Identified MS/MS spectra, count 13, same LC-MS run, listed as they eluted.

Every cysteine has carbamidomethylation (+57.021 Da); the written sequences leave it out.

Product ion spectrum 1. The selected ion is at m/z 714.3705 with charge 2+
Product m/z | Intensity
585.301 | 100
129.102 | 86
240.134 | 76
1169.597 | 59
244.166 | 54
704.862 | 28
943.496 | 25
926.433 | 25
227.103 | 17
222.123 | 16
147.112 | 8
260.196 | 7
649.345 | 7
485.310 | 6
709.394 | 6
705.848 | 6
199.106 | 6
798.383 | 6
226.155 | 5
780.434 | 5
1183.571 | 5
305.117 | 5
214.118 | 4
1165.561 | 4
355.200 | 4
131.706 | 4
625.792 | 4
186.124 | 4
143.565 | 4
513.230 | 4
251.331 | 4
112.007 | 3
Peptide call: EKPEYASHIQPK via the M+1 peak
Confidence: 0.99
Alternatives: nothing close
Elemental formula: C64H99N17O20 | Calculated monoisotopic mass: 1425.7252 Da | Protein's organism: Psylliodes chrysocephalus | Precursor neutral mass: 1426.726 Da (M+1 peak) | Order taken from the database: S7-H8, I9-Q10
Interpreted peaks: 129.102: y1-H2O, 147.112: y1, 199.106: int(PE-CO), 226.155: y2-H2O, 227.103: int(PE), 240.134: b2-H2O, 244.166: y2, 355.200: b3, 485.310: y4, 585.301: y10²⁺, 649.345: y11²⁺, 704.862: precursor-H2O²⁺, 709.394: y6, 780.434: y7, 943.496: y8, 1165.561: b10-H2O, 1169.597: y10, 1183.571: b10

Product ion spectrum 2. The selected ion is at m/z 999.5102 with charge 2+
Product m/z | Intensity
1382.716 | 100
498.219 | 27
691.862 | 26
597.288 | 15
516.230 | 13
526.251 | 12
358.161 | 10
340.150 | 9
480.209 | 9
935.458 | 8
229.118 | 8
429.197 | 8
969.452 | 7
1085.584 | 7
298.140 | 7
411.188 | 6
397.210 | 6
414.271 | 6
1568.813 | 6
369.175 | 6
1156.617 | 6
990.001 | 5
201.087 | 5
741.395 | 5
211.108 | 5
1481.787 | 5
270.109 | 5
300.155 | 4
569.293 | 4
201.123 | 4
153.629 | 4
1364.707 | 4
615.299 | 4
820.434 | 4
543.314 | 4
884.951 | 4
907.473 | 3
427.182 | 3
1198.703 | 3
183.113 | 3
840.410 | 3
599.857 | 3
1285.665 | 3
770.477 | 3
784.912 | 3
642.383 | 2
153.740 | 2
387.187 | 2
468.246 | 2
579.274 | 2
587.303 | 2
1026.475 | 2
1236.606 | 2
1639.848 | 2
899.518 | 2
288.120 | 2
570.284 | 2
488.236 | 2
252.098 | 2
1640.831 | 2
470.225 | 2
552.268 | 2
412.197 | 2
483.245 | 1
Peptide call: EVEASVPEAGEEKVEGPLK via the M+1 peak
Confidence: 0.99
Alternatives: nothing close
Elemental formula: C86H141N21O33 | Calculated monoisotopic mass: 1996.0001 Da | Protein's organism: Psylliodes chrysocephalus | Precursor neutral mass: 1997.006 Da (M+1 peak) | Order taken from the database: E1-V2, G16-K19
Interpreted peaks: 201.087: int(EA), 201.123: a2, 211.108: b2-H2O, 229.118: b2, 270.109: int(EAS-H2O), 288.120: int(EAS), 298.140: int(PEA), 300.155: int(VEA), 340.150: b3-H2O, 358.161: b3, 369.175: int(EEK-H2O), 387.187: int(EEK), 397.210: int(VPEA), 411.188: b4-H2O, 414.271: y4, 429.197: b4, 488.236: a5, 498.219: b5-H2O, 516.230: b5, 543.314: y5, 587.303: a6, 597.288: b6-H2O, 615.299: b6, 642.383: y6, 691.862: y13²⁺, 741.395: y14²⁺, 770.477: y7, 784.912: y15²⁺, 820.434: y16²⁺, 884.951: y17²⁺, 899.518: y8, 969.452: b10, 990.001: precursor-H2O²⁺, 1085.584: y10, 1156.617: y11, 1285.665: y12, 1364.707: y13-H2O, 1382.716: y13, 1481.787: y14, 1568.813: y15, 1639.848: y16

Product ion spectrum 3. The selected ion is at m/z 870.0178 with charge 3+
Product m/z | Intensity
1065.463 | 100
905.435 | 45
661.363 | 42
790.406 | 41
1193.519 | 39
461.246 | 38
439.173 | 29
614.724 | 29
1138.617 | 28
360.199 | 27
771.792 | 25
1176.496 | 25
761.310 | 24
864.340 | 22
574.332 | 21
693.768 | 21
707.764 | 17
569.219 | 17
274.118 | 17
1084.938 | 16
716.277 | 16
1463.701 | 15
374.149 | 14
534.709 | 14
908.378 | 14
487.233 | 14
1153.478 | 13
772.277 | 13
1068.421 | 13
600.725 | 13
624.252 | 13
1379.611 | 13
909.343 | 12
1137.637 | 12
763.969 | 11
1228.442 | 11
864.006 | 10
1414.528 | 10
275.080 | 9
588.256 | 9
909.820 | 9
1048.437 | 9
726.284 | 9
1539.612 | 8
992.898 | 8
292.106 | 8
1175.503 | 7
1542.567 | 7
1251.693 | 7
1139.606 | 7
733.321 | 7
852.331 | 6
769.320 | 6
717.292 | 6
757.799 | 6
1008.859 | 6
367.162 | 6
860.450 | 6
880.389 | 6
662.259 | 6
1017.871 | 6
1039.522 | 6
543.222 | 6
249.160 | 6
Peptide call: DWHGQHFCCWQCDESLTGQR via the M+1 peak
Confidence: 0.99
Alternatives: nothing close
Elemental formula: C109H151N35O35S3 | Calculated monoisotopic mass: 2606.0274 Da | Protein's organism: Psylliodes chrysocephalus | Precursor neutral mass: 2607.032 Da (M+1 peak) | Order taken from the database: D1-W2, G4-Q5, G18-R20
Interpreted peaks: 274.118: a2, 360.199: y3, 439.173: b3, 461.246: y4, 534.709: b8²⁺, 574.332: y5, 588.256: y10-H2O²⁺, 614.724: b9²⁺, 624.252: b5, 661.363: y6, 707.764: b10²⁺, 733.321: a6, 761.310: b6, 769.320: y18³⁺, 771.792: b11²⁺, 790.406: y7, 864.006: precursor-NH3³⁺, 864.340: precursor-NH3³⁺ isotope, 880.389: a7, 905.435: y8, 908.378: b7, 1048.437: y9-NH3, 1065.463: y9, 1084.938: y17²⁺, 1153.478: y18²⁺, 1175.503: y10-H2O, 1176.496: y10-NH3, 1193.519: y10, 1228.442: b9, 1379.611: y11, 1414.528: b10, 1542.567: b11

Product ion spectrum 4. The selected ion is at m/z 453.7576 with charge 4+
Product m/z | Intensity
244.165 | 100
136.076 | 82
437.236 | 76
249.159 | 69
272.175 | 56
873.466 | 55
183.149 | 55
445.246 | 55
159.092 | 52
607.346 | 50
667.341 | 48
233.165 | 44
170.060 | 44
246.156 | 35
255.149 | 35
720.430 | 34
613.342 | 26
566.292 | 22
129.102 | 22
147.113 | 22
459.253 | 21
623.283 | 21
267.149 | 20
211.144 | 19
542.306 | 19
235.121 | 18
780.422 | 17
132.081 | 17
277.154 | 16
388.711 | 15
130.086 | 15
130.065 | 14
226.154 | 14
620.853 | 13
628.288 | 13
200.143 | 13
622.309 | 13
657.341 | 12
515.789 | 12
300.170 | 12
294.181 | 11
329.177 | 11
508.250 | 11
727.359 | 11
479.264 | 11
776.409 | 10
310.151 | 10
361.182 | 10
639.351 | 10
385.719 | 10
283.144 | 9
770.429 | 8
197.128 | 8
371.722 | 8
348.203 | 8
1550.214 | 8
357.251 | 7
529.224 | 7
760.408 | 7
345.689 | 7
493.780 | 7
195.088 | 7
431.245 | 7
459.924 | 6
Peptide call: FLTAHPIHLITSGQFK via the M+2 peak
Confidence: 0.99
Alternatives: nothing close
Elemental formula: C86H132N22O21 | Calculated monoisotopic mass: 1808.9937 Da | Protein's organism: Psylliodes chrysocephalus | Precursor neutral mass: 1811.001 Da (M+2 peak) | Order taken from the database: F1-A4, P6-H8, G13-Q14
Interpreted peaks: 129.102: y1-H2O, 130.086: y1-NH3, 147.113: y1, 233.165: a2, 277.154: y2-NH3, 294.181: y2, 459.253: b8²⁺, 459.924: y12³⁺, 479.264: y4, 515.789: b9²⁺, 566.292: y5, 620.853: y11²⁺, 667.341: y6, 780.422: y7

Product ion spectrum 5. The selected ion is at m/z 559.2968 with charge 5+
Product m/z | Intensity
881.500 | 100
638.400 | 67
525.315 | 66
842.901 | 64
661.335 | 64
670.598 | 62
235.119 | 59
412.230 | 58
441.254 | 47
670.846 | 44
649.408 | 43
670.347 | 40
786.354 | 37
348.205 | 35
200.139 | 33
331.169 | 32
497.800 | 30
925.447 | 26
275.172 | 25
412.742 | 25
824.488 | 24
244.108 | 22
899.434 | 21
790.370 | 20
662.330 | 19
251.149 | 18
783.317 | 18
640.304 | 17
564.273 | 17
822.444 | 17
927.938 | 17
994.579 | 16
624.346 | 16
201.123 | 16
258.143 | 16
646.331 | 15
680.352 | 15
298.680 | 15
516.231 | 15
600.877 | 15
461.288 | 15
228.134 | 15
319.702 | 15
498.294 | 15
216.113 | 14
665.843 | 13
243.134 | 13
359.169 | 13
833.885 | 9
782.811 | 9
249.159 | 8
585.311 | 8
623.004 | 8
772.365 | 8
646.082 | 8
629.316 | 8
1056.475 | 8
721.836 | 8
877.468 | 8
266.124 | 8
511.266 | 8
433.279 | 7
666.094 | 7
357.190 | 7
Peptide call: IPHLYEGDLMKEEELLGWLLHQK via the M+1 peak
Confidence: 0.99
Alternatives: nothing close
Elemental formula: C129H199N31O36S | Calculated monoisotopic mass: 2790.4415 Da | Protein's organism: Psylliodes chrysocephalus | Precursor neutral mass: 2791.448 Da (M+1 peak) | Order taken from the database: I1-H3, G7-D8, M10-E14, Q22-K23
Interpreted peaks: 216.113: int(GW-CO), 235.119: int(PH), 243.134: int(EL), 244.108: int(GW), 251.149: int(HL), 258.143: y2-NH3, 266.124: int(HQ), 275.172: y2, 319.702: y5²⁺, 348.205: b3, 357.190: int(LGW), 412.230: y3, 412.742: y6²⁺, 441.254: y7²⁺, 461.288: b4, 497.800: y8²⁺, 511.266: int(PHLY), 516.231: int(KEEE), 525.315: y4, 585.311: y14³⁺, 623.004: y15³⁺, 624.346: b5, 638.400: y5, 680.352: y17³⁺, 824.488: y6, 833.885: b14-H2O²⁺, 842.901: b14²⁺, 877.468: y14²⁺, 881.500: y7, 899.434: b15²⁺, 925.447: b8, 994.579: y8

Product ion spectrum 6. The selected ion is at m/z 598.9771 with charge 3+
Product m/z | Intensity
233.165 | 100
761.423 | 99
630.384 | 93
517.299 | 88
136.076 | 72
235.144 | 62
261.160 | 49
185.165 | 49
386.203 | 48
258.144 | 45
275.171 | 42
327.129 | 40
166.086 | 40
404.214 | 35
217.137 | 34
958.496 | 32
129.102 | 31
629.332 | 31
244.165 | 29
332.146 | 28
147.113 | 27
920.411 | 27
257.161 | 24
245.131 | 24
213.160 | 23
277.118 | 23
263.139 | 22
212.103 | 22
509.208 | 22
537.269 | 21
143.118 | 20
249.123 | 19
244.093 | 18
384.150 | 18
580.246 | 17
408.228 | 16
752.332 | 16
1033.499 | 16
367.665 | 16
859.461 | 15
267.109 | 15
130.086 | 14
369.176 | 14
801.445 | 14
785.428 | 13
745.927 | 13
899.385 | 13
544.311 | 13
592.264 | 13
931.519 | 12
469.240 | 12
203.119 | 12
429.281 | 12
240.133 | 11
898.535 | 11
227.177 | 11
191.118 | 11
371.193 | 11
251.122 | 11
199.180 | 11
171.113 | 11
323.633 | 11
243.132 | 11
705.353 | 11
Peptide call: FIFEPNDGLMLLEQK via the M+1 peak
Confidence: 0.99
Alternatives: nothing close
Elemental formula: C83H128N18O24S | Calculated monoisotopic mass: 1792.9070 Da | Protein's organism: Psylliodes chrysocephalus | Precursor neutral mass: 1793.909 Da (M+1 peak) | Order taken from the database: F1-I2, P5-D7
Interpreted peaks: 129.102: y1-H2O, 130.086: y1-NH3, 143.118: int(GL-CO), 147.113: y1, 171.113: int(GL), 199.180: int(LL-CO), 212.103: int(PN), 217.137: int(LM-CO), 227.177: int(LL), 233.165: a2, 243.132: int(LE), 245.131: int(LM), 249.123: int(FE-CO), 257.161: y2-H2O, 258.144: y2-NH3, 261.160: b2, 275.171: y2, 277.118: int(FE), 327.129: int(PND), 371.193: int(LEQ), 384.150: int(PNDG), 386.203: y3-H2O, 404.214: y3, 408.228: b3, 517.299: y4, 537.269: b4, 629.332: y11²⁺, 630.384: y5, 761.423: y6, 920.411: b8, 931.519: y8, 1033.499: b9

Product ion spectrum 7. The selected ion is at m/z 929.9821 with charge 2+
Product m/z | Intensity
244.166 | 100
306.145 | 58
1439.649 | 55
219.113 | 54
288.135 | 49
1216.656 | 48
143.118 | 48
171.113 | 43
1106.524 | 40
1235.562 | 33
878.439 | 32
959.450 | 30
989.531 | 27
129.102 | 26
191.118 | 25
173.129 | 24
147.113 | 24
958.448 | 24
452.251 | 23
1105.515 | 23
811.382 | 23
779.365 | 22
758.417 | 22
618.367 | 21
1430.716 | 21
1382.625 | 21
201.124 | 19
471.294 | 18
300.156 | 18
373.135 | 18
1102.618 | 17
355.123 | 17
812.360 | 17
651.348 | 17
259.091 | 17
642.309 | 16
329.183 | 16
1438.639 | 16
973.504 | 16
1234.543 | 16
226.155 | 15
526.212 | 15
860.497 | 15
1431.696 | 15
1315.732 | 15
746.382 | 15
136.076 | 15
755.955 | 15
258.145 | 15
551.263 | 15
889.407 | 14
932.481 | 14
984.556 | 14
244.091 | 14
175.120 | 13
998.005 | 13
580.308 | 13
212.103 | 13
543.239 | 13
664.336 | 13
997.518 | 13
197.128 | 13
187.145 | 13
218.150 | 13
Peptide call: GIEENVNLEELFNIPK via the M+1 peak
Confidence: 0.99
Alternatives: nothing close
Elemental formula: C83H132N20O28 | Calculated monoisotopic mass: 1856.9520 Da | Protein's organism: Psylliodes chrysocephalus | Precursor neutral mass: 1857.950 Da (M+1 peak) | Order taken from the database: G1-I2, E4-N5, E10-L11, N13-I14
Interpreted peaks: 129.102: y1-H2O, 143.118: a2, 147.113: y1, 171.113: b2, 226.155: y2-H2O, 244.166: y2, 300.156: b3, 355.123: int(EEN-H2O), 373.135: int(EEN), 471.294: y4, 526.212: b5-NH3, 543.239: b5, 618.367: y5, 642.309: b6, 860.497: y7, 989.531: y8, 1102.618: y9, 1216.656: y10, 1315.732: y11

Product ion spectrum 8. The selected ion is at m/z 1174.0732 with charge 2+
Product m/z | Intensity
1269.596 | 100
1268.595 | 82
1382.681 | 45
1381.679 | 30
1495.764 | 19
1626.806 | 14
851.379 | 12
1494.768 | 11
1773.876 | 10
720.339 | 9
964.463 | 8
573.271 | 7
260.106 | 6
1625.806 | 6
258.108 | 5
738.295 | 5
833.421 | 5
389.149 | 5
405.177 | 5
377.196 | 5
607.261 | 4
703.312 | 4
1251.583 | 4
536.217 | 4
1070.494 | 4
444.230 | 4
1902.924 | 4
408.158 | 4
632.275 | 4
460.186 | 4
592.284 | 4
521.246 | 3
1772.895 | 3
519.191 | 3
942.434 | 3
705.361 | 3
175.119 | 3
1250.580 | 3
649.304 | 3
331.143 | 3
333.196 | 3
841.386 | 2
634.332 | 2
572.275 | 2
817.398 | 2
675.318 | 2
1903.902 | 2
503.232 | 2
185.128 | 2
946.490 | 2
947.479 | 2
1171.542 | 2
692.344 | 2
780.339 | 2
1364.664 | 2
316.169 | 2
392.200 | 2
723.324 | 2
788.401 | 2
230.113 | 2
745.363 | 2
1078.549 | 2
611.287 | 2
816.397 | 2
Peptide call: LAMQEFMILPTGATSFTEAMR via the M+2 peak
Confidence: 0.99
Alternatives: nothing close
Elemental formula: C103H165N25O31S3 | Calculated monoisotopic mass: 2344.1265 Da | Protein's organism: Psylliodes chrysocephalus | Precursor neutral mass: 2346.132 Da (M+2 peak) | Order taken from the database: L1-A2, G12-A13, S15-E18, A19-M20
Interpreted peaks: 175.119: y1, 185.128: b2, 230.113: int(TGA), 258.108: int(QE), 260.106: int(MQ), 316.169: b3, 331.143: int(AMQ), 377.196: y3, 389.149: int(MQE), 392.200: int(FMI), 405.177: int(QEF), 408.158: int(EFM), 444.230: b4, 460.186: int(AMQE), 521.246: int(EFMI), 536.217: int(MQEF), 573.271: b5, 692.344: a6, 703.312: b6-NH3, 720.339: b6, 841.386: y7, 851.379: b7, 942.434: y8, 964.463: b8, 1070.494: y10, 1171.542: y11, 1250.580: y12-H2O, 1251.583: y12-H2O isotope, 1268.595: y12, 1269.596: y12 isotope, 1364.664: y13-NH3, 1381.679: y13, 1382.681: y13 isotope, 1494.768: y14, 1495.764: y14 isotope, 1625.806: y15, 1626.806: y15 isotope

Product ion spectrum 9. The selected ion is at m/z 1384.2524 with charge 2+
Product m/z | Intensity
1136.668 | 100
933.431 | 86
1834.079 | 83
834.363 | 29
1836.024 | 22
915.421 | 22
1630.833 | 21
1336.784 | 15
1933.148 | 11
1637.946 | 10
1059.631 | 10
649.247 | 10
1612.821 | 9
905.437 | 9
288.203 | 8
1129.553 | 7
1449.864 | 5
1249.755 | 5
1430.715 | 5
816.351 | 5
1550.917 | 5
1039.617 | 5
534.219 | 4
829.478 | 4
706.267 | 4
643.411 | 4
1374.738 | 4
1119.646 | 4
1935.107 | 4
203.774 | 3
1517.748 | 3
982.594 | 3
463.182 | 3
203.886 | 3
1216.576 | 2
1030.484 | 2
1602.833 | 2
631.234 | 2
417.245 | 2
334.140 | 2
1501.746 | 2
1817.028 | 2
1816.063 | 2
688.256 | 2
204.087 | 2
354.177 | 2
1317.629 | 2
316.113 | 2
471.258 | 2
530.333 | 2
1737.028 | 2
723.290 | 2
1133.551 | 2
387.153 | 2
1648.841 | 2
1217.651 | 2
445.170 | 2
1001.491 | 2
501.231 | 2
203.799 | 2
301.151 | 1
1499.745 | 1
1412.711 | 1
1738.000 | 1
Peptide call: FGEEADGKVPVSTISIPPLGEILELR via the M+1 peak
Confidence: 0.99
Alternatives: nothing close
Elemental formula: C125H204N30O40 | Calculated monoisotopic mass: 2765.4851 Da | Protein's organism: Psylliodes chrysocephalus | Precursor neutral mass: 2766.490 Da (M+1 peak) | Order taken from the database: F1-E3, P18-L19, G20-E21, L25-R26
Interpreted peaks: 288.203: y2, 301.151: int(DGK), 316.113: int(GEE), 334.140: b3, 387.153: int(GEEA), 417.245: y3, 445.170: b4-H2O, 463.182: b4, 530.333: y4, 534.219: b5, 631.234: b6-H2O, 643.411: y5, 649.247: b6, 688.256: b7-H2O, 706.267: b7, 816.351: b8-H2O, 829.478: y7, 834.363: b8, 905.437: a9, 915.421: b9-H2O, 933.431: b9, 1030.484: b10, 1039.617: y9, 1059.631: y20²⁺, 1119.646: y10-NH3, 1129.553: b11, 1136.668: y10, 1216.576: b12, 1249.755: y11, 1317.629: b13, 1336.784: y12, 1374.738: precursor-H2O²⁺, 1412.711: b14-H2O, 1430.715: b14, 1449.864: y13, 1499.745: b15-H2O, 1517.748: b15, 1550.917: y14, 1602.833: a16, 1612.821: b16-H2O, 1630.833: b16, 1637.946: y15, 1737.028: y16, 1816.063: y17-H2O, 1817.028: y17-NH3, 1834.079: y17, 1933.148: y18

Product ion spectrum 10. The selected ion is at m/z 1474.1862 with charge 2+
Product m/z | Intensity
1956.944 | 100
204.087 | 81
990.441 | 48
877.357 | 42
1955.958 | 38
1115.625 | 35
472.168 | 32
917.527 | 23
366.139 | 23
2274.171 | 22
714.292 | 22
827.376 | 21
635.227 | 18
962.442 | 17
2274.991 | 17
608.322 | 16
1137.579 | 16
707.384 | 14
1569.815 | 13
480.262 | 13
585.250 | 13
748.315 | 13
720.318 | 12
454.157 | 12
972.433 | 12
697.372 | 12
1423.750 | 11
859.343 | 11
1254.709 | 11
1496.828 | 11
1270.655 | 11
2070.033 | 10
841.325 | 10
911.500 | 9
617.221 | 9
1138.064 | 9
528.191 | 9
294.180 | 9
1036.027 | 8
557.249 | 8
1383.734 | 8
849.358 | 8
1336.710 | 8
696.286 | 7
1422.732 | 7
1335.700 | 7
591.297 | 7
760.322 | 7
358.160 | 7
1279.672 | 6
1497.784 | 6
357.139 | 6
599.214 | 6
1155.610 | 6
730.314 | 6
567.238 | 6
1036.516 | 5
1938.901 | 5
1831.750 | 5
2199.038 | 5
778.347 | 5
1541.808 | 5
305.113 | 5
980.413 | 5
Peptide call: YPDGSDIEIPCEFSGYPTPIVQWFK via the M+2 peak
Confidence: 0.99
Alternatives: nothing close
Elemental formula: C138H193N29O41S | Calculated monoisotopic mass: 2944.3629 Da | Protein's organism: Psylliodes chrysocephalus | Precursor neutral mass: 2946.358 Da (M+2 peak) | Order taken from the database: Y1-D6, P10-E12, G15-Y16, P17-T18, P19-I20, F24-K25
Interpreted peaks: 294.180: y2, 357.139: int(PDGS), 358.160: int(DIE), 472.168: int(PDGSD), 480.262: y3, 585.250: int(PDGSDI), 591.297: y4-NH3, 608.322: y4, 617.221: b6-H2O, 635.227: b6, 707.384: y5, 720.318: a7, 730.314: b7-H2O, 748.315: b7, 849.358: a8, 859.343: b8-H2O, 877.357: b8, 917.527: y7, 962.442: a9, 972.433: b9-H2O, 990.441: b9, 1115.625: y9, 1335.700: y11, 1336.710: y11 isotope, 1422.732: y12, 1569.815: y13, 1938.901: y16-NH3, 1955.958: y16

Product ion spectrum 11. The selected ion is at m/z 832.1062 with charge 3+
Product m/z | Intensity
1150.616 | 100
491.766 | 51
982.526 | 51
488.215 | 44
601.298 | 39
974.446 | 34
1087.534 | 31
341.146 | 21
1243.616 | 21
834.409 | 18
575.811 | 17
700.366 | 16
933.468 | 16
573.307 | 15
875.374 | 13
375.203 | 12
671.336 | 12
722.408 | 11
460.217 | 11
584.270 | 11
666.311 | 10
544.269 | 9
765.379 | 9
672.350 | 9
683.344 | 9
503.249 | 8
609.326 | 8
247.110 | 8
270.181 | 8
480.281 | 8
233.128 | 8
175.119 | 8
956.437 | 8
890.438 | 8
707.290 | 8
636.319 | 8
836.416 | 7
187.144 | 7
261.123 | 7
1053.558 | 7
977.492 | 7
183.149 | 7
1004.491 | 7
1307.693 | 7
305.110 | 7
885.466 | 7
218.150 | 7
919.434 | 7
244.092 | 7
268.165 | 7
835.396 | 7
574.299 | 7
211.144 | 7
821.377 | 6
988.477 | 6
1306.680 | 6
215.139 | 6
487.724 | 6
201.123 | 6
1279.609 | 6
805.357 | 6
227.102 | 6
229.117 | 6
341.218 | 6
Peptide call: GPIN[+0.9840]DFTEVIVGVPAPYLEYVAK via the M+2 peak
Confidence: 0.90
Alternatives: nothing close
Elemental formula: C118H178N24O35 | Calculated monoisotopic mass: 2491.2886 Da | Protein's organism: Psylliodes chrysocephalus | Precursor neutral mass: 2493.297 Da (M+2 peak) | Order taken from the database: G1-I3, N4-E8, V11-G12, Y20-V21, A22-K23
Interpreted peaks: 183.149: int(PI-CO), 201.123: y2-NH3, 211.144: int(PI), 218.150: y2, 229.117: int(IN[+0.9840]), 233.128: int(PY-CO), 261.123: int(PY), 268.165: b3, 270.181: int(IVG), 480.281: y4, 491.766: y8²⁺, 503.249: int(PYLE), 575.811: y10²⁺, 609.326: y5, 666.311: int(PYLEY), 671.336: int(PAPYLE), 722.408: y6, 765.379: int(PYLEYV), 875.374: b8, 885.466: y7, 956.437: b9-H2O, 974.446: b9, 982.526: y8, 1053.558: y9, 1087.534: b10, 1150.616: y10, 1243.616: b12

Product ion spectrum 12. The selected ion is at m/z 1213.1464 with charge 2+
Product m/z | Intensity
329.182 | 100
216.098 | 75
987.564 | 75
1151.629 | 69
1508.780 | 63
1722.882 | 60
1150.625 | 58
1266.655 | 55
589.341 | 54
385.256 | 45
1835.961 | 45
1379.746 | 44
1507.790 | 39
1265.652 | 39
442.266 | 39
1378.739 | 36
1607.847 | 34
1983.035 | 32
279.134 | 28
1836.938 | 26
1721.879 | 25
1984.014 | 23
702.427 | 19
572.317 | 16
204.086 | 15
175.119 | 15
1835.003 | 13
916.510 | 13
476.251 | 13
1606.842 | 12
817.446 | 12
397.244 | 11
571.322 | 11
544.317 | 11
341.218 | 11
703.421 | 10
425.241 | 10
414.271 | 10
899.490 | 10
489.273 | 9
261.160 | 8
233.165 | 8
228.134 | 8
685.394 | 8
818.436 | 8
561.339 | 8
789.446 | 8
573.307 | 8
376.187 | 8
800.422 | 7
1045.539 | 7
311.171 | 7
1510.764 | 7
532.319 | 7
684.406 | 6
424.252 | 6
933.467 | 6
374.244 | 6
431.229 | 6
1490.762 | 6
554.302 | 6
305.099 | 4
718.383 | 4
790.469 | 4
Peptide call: TNLLFLDVELDYPTSLGFPLR via the M+2 peak
Confidence: 0.99
Alternatives: nothing close
Elemental formula: C114H175N25O33 | Calculated monoisotopic mass: 2422.2784 Da | Protein's organism: Psylliodes chrysocephalus | Precursor neutral mass: 2424.278 Da (M+2 peak) | Order taken from the database: T1-N2, F5-D7, P13-S15, L16-G17, P19-L20
Interpreted peaks: 175.119: y1, 216.098: b2, 228.134: int(NL), 233.165: int(LF-CO), 261.160: int(LF), 311.171: b3-H2O, 329.182: b3, 341.218: int(NLL), 374.244: int(LLF), 376.187: int(FLD), 385.256: y3, 414.271: a4, 424.252: b4-H2O, 425.241: b4-NH3, 442.266: b4, 489.273: int(LFLD), 532.319: y4, 571.322: b5-H2O, 684.406: b6-H2O, 685.394: b6-NH3, 789.446: a7, 800.422: b7-NH3, 817.446: b7, 899.490: b8-NH3, 916.510: b8, 987.564: y9, 1150.625: y10, 1151.629: y10 isotope, 1265.652: y11, 1266.655: y11 isotope, 1378.739: y12, 1379.746: y12 isotope, 1490.762: y13-NH3, 1507.790: y13, 1508.780: y13 isotope, 1606.842: y14, 1607.847: y14 isotope, 1721.879: b15, 1722.882: b15 isotope

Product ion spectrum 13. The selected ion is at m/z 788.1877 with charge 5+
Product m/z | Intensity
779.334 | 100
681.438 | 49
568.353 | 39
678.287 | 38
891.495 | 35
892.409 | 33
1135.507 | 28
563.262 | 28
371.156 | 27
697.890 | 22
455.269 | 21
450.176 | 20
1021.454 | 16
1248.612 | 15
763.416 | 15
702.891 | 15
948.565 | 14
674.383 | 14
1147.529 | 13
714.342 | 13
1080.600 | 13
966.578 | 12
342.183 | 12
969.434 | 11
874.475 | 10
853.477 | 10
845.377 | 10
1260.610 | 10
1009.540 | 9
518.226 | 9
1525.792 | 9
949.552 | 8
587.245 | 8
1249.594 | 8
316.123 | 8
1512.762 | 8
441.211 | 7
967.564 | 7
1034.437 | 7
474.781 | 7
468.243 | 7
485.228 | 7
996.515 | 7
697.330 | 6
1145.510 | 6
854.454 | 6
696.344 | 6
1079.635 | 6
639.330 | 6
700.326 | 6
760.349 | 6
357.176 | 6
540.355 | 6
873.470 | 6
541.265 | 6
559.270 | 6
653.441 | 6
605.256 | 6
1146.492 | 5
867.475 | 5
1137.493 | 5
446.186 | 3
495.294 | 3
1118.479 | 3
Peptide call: IPMILIPSTISNNMPGTDFSLGTDTALNEITDICDR via the M+1 peak
Confidence: 0.90
Alternatives: nothing close
Elemental formula: C168H275N43O59S3 | Calculated monoisotopic mass: 3934.9002 Da | Protein's organism: Psylliodes chrysocephalus | Precursor neutral mass: 3935.902 Da (M+1 peak) | Order taken from the database: I1-M3, P7-T9, S11-M14, P15-L27, C34-R36
Interpreted peaks: 316.123: int(SNN), 342.183: b3, 357.176: int(LNE), 371.156: int(PGTD), 450.176: y3, 455.269: b4, 518.226: int(PGTDF), 540.355: a5, 563.262: y4, 568.353: b5, 605.256: int(PGTDFS), 653.441: a6, 678.287: y5, 681.438: b6, 779.334: y6, 892.409: y7, 948.565: b9-H2O, 966.578: b9, 1021.454: y8, 1079.635: b10, 1118.479: y9-NH3, 1135.507: y9, 1525.792: b14

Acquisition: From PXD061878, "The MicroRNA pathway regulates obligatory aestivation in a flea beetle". The biological material was derived from Psylliodes chrysocephalus. The study asks whether the microRNA pathway regulates obligatory summer dormancy (aestivation) in the cabbage stem flea beetle. Female adults fed dsRNA against Dicer-1 and Drosha, or control dsRNA against GFP, were sampled before aestivation (5 days) and during aestivation (15 days), with controls also at 30 days. Whole-body proteomes were compared by label-free quantification. Sample details: material: whole body, adult females (pool of 4). The proteins underwent trypsin digestion. Which instrument and fragmentation? Q Exactive and HCD.